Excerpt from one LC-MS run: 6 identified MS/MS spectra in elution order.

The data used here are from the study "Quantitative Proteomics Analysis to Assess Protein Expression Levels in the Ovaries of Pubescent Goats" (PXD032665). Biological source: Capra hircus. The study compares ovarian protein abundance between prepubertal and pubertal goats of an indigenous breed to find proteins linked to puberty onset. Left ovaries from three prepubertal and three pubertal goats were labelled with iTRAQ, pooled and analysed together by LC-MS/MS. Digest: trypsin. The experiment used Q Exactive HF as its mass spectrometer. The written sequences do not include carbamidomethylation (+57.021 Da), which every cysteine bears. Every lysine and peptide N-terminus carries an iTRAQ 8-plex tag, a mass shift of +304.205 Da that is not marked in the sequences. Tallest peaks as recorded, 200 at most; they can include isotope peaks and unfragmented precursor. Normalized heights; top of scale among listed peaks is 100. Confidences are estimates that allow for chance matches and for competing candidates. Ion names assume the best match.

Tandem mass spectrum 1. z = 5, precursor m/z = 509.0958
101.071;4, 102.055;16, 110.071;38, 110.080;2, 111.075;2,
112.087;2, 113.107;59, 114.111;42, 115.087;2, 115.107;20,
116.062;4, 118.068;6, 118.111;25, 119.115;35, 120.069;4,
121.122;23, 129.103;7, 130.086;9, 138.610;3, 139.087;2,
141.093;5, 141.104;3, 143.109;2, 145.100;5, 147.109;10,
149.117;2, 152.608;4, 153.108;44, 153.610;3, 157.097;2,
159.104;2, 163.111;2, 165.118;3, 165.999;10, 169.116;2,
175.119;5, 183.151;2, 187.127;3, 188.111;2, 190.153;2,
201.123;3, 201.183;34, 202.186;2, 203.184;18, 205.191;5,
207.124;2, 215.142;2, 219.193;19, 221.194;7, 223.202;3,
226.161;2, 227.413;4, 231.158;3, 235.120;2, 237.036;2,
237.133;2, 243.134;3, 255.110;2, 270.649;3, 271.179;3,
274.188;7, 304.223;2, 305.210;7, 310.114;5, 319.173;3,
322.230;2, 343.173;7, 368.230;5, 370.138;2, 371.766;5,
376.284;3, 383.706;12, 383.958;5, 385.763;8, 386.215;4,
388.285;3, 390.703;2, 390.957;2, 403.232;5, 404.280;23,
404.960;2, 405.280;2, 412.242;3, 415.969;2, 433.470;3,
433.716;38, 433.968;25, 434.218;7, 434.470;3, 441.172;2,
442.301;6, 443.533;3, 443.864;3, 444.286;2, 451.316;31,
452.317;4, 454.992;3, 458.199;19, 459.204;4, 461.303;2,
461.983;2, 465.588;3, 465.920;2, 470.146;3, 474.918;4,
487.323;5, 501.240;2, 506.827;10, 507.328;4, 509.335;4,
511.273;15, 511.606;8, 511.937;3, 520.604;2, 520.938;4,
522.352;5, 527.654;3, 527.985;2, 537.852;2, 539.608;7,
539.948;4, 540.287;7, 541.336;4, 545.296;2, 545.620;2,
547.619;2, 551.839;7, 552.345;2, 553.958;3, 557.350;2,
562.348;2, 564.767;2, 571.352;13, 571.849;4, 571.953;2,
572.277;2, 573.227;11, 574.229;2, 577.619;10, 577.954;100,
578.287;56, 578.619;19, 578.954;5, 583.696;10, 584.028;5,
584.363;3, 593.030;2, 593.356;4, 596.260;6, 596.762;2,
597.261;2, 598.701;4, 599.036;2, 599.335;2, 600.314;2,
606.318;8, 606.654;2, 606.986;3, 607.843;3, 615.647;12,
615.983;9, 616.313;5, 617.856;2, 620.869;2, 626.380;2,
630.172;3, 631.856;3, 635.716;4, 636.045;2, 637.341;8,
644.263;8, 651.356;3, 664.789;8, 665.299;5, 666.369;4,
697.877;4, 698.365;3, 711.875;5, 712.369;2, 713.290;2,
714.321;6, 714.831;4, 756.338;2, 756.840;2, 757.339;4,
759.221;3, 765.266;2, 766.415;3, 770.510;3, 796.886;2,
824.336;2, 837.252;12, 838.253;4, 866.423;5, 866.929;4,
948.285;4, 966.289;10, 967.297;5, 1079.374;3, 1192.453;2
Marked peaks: 175.119 -> y1 +R | 274.188 -> y2 +V | 403.232 -> y3 +E | 540.287 -> y4 +H | 270.649 -> y4++ | 637.341 -> y5 +P | 319.173 -> y5++ | 607.843 -> y10++ | 651.356 -> y11++ +S | 231.158 -> b1++ +R | 770.510 -> b4 +PLV | 385.763 -> b4++ | 442.301 -> b5++ +I | 506.827 -> b6++ +E | 571.352 -> b7++ +E | 527.654 -> b11+++ | 593.030 -> b13+++ +PV | 635.716 -> b14+++ +Q | 599.335 -> y10-NH3++ | 541.336 -> b2-NH3 | 271.179 -> b2-NH3++ | 562.348 -> b7-H2O++ | 101.071 -> Imm-Q | 102.055 -> Imm-E | 110.071 -> Imm-H | 112.087 -> Imm-R-NH3 | 113.107 -> reporter | 114.111 -> reporter | 115.107 -> reporter | 118.111 -> reporter | 119.115 -> reporter | 121.122 -> reporter | 111.075 -> Imm-H 13C | 507.328 -> b6++ 13C | 527.985 -> b11+++ 13C | 571.849 -> b7++ 13C | 636.045 -> b14+++ 13C
ID: RPLVIEEVSPRPVQPHEVR
Confidence: secure
Next best: none
Mods: only the fixed ones
Residues the ladder does not order: P2-V4, P10-R11, P12-V13

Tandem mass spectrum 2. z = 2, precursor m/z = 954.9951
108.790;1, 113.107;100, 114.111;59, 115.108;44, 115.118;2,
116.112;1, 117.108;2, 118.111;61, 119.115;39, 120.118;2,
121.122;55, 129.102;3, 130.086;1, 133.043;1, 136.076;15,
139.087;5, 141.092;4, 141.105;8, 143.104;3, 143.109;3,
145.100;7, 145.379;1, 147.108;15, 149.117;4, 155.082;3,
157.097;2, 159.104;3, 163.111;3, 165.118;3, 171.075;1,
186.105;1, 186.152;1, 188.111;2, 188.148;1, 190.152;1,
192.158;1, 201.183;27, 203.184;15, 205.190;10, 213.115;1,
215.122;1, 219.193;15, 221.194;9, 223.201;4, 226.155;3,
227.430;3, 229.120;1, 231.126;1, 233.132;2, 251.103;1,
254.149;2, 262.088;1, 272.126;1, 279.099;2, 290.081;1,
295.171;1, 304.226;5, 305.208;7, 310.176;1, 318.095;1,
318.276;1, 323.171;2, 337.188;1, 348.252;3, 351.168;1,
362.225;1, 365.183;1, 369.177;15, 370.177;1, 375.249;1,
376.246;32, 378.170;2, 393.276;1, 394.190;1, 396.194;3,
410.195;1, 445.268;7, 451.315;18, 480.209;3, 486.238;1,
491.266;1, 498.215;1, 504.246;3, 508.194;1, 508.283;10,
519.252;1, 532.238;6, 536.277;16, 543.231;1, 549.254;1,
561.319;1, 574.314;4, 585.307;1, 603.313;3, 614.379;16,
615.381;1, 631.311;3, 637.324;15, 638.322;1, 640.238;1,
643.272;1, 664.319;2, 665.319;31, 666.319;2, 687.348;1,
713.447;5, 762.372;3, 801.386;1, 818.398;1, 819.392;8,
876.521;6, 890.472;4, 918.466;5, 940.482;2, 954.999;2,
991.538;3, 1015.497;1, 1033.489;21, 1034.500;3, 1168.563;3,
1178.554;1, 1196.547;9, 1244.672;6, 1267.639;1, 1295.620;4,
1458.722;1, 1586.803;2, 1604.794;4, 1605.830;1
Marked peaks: 451.315 -> y1 +K | 614.379 -> y2 +Y | 713.447 -> y3 +V | 991.538 -> y5 +DY | 574.314 -> y7++ +GV | 1244.672 -> y8 +P | 376.246 -> b1 +A | 536.277 -> b2 +C | 665.319 -> b3 +E | 762.372 -> b4 +P | 819.392 -> b5 +G | 918.466 -> b6 +V | 1033.489 -> b7 +D | 1196.547 -> b8 +Y | 1295.620 -> b9 +V | 801.386 -> b5-H2O | 348.252 -> a1 | 508.283 -> a2 | 637.324 -> a3 | 890.472 -> a6 | 954.999 -> p++ | 129.102 -> int. GV-CO | 155.082 -> int. PG | 157.097 -> int. GV | 251.103 -> int. DY-CO | 254.149 -> int. PGV | 279.099 -> int. DY | 290.081 -> int. CE | 369.177 -> int. PGVD | 532.238 -> int. PGVDY | 133.043 -> Imm-C(cam) | 136.076 -> Imm-Y | 113.107 -> reporter | 114.111 -> reporter | 115.108 -> reporter | 115.118 -> reporter | 116.112 -> reporter | 117.108 -> reporter | 118.111 -> reporter | 119.115 -> reporter | 120.118 -> reporter | 121.122 -> reporter | 370.177 -> int. PGVD 13C | 615.381 -> y2 13C | 638.322 -> a3 13C | 666.319 -> b3 13C | 1034.500 -> b7 13C
ID: ACEPGVDYVYK
Confidence: secure
Next best: none
Mods: only the fixed ones
Residues the ladder does not order: none

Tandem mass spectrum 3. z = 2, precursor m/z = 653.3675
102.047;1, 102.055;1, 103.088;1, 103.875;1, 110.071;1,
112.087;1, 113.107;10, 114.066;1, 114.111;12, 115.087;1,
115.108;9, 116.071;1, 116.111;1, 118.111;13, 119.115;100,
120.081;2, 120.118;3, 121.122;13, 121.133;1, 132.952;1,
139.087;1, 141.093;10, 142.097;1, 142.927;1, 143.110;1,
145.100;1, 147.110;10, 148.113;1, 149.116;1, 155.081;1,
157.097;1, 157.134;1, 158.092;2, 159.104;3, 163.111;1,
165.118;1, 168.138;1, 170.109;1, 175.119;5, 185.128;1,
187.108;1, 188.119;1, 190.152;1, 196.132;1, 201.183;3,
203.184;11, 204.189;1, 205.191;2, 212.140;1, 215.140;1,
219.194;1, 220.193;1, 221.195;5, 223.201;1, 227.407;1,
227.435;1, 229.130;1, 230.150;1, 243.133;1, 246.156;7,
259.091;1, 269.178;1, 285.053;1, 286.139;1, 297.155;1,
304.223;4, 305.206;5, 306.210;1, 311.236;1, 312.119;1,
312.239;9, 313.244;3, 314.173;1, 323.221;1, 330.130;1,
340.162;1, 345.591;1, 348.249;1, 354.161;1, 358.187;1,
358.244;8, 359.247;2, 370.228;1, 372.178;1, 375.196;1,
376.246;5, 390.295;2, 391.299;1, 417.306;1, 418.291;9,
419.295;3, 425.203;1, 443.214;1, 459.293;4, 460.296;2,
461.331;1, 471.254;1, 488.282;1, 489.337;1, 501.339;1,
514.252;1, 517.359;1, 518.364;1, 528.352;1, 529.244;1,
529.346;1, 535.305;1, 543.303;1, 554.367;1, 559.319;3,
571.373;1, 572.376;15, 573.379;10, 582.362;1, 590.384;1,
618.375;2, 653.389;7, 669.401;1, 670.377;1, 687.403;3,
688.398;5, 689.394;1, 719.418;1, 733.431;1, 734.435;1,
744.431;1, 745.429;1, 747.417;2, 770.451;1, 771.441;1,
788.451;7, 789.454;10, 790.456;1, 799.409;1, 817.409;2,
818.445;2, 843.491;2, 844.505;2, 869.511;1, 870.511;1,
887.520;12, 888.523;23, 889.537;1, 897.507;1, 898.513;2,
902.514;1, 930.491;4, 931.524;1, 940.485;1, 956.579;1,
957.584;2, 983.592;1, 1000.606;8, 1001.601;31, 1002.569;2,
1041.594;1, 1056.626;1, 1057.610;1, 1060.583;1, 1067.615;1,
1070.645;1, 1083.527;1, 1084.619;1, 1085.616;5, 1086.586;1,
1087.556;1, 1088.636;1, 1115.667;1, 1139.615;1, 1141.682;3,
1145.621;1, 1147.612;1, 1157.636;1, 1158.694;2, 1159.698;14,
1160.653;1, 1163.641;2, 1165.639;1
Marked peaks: 175.119 -> y1 +R | 246.156 -> y2 +A | 375.196 -> y3 +E | 488.282 -> y4 +L | 559.319 -> y5 +A | 817.409 -> y7 +EE | 930.491 -> y8 +L | 376.246 -> b1 +A | 489.337 -> b2 +L | 618.375 -> b3 +E | 747.417 -> b4 +E | 818.445 -> b5 +A | 931.524 -> b6 +L | 1060.583 -> b7 +E | 158.092 -> y1-NH3 | 229.130 -> y2-NH3 | 471.254 -> y4-NH3 | 348.249 -> a1 | 461.331 -> a2 | 590.384 -> a3 | 790.456 -> a5 | 102.055 -> Imm-E | 112.087 -> Imm-R-NH3 | 113.107 -> reporter | 114.111 -> reporter | 115.108 -> reporter | 116.111 -> reporter | 118.111 -> reporter | 119.115 -> reporter | 120.118 -> reporter | 121.122 -> reporter
ID: ALEEALEAR
Confidence: probable
Next best: none
Mods: only the fixed ones
Residues the ladder does not order: none

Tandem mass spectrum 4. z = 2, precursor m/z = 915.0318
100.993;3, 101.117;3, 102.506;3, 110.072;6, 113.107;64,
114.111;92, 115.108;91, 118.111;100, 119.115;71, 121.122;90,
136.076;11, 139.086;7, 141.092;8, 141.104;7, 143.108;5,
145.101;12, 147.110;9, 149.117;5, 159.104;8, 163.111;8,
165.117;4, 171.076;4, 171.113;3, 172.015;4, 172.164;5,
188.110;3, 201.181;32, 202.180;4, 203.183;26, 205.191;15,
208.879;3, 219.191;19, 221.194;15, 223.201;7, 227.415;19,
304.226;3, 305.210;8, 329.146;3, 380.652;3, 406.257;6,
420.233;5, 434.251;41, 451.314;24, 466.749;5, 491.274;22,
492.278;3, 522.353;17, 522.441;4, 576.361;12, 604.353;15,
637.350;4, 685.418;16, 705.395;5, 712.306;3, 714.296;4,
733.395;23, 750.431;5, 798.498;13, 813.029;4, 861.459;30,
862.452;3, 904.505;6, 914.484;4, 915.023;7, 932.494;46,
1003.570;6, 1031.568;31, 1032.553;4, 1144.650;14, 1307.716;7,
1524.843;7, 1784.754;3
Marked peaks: 451.314 -> y1 +K | 522.353 -> y2 +A | 685.418 -> y3 +Y | 798.498 -> y4 +L | 434.251 -> b1 +E | 491.274 -> b2 +G | 604.353 -> b3 +L | 733.395 -> b4 +E | 861.459 -> b5 +Q | 932.494 -> b6 +A | 1031.568 -> b7 +V | 1144.650 -> b8 +L | 1307.716 -> b9 +Y | 406.257 -> a1 | 576.361 -> a3 | 904.505 -> a6 | 1003.570 -> a7 | 171.113 -> int. GL | 329.146 -> int. EQA | 136.076 -> Imm-Y | 305.210 -> cleaved tag | 113.107 -> reporter | 114.111 -> reporter | 115.108 -> reporter | 118.111 -> reporter | 119.115 -> reporter | 121.122 -> reporter | 492.278 -> b2 13C
ID: EGLEQAVLYAK
Confidence: secure
Next best: none
Mods: only the fixed ones
Residues the ladder does not order: none

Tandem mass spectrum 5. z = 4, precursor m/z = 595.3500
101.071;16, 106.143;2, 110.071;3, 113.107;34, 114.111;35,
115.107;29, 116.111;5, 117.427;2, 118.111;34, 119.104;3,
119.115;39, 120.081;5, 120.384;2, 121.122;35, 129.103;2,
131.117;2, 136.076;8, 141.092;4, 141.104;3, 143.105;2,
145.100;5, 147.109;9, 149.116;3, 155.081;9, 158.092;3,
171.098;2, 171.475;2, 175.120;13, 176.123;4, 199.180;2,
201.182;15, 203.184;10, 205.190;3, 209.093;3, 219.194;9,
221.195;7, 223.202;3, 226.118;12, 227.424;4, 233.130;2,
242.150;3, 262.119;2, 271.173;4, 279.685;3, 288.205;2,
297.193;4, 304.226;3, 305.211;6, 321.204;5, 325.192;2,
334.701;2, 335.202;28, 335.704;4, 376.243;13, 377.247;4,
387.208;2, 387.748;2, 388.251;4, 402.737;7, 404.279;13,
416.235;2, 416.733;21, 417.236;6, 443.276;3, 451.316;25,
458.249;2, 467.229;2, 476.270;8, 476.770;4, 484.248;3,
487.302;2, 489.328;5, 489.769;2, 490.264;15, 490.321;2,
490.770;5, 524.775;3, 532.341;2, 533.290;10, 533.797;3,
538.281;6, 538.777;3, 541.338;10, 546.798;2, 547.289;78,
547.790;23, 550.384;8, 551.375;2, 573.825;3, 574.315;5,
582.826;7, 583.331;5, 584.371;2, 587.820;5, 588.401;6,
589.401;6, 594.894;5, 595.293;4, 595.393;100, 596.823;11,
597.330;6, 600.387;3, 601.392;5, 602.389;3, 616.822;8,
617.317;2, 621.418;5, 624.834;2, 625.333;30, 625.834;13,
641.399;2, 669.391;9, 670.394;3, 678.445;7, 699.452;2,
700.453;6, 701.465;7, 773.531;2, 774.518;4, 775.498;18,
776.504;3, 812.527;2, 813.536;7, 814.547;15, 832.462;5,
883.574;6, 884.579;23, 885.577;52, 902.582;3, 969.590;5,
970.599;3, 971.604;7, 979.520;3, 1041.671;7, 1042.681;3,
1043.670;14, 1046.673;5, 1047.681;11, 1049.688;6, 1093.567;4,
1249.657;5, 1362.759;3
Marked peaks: 451.316 -> y1 +K | 550.384 -> y2 +V | 621.418 -> y3 +A | 678.445 -> y4 +G | 775.498 -> y5 +P | 388.251 -> y5++ | 404.279 -> b1 +V | 541.338 -> b2 +H | 271.173 -> b2++ | 669.391 -> b3 +Q | 335.202 -> b3++ | 832.462 -> b4 +Y | 416.733 -> b4++ | 979.520 -> b5 +F | 490.264 -> b5++ | 1093.567 -> b6 +N | 547.289 -> b6++ | 1249.657 -> b8 +VG | 625.333 -> b8++ | 1362.759 -> b9 +L | 538.281 -> b6-H2O++ | 587.820 -> b7-H2O++ | 616.822 -> b8-NH3++ | 641.399 -> a3 | 155.081 -> int. PG | 226.118 -> int. QP | 242.150 -> int. IQ | 262.119 -> int. FN | 101.071 -> Imm-Q | 110.071 -> Imm-H | 136.076 -> Imm-Y | 305.211 -> cleaved tag | 113.107 -> reporter | 114.111 -> reporter | 115.107 -> reporter | 116.111 -> reporter | 118.111 -> reporter | 119.104 -> reporter | 119.115 -> reporter | 121.122 -> reporter | 335.704 -> b3++ 13C | 417.236 -> b4++ 13C | 490.770 -> b5++ 13C | 547.790 -> b6++ 13C | 625.834 -> b8++ 13C | 670.394 -> b3 13C | 776.504 -> y5 13C
ID: VHQYFNVGLIQPGAVK
Confidence: secure
Next best: none
Mods: only the fixed ones
Residues the ladder does not order: V7-G8, I10-Q11

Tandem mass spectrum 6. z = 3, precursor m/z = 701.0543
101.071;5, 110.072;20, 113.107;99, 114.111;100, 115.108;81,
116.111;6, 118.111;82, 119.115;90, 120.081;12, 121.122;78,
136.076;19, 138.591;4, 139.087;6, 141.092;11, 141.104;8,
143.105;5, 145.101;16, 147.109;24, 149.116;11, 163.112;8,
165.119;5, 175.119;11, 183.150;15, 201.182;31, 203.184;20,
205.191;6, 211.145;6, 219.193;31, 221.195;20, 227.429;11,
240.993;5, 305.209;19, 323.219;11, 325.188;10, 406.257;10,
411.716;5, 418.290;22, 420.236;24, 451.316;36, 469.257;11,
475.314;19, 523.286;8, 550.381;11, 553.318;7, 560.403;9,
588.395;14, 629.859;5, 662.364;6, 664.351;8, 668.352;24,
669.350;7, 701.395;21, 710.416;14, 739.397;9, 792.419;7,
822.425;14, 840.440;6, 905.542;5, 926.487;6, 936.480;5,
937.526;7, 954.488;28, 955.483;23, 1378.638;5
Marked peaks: 451.316 -> y1 +K | 550.381 -> y2 +V | 710.416 -> y3 +C | 937.526 -> y5 +NL | 406.257 -> b1 +T | 553.318 -> b2 +F | 668.352 -> b3 +D | 739.397 -> b4 +A | 840.440 -> b5 +T | 954.488 -> b6 +N | 822.425 -> b5-H2O | 936.480 -> b6-H2O | 926.487 -> a6 | 305.209 -> cleaved tag | 113.107 -> reporter | 114.111 -> reporter | 115.108 -> reporter | 116.111 -> reporter | 118.111 -> reporter | 119.115 -> reporter | 121.122 -> reporter | 669.350 -> b3 13C
ID: TFDATNPLNLCVK
Confidence: secure
Next best: none
Mods: only the fixed ones
Residues the ladder does not order: P7-L8, N9-L10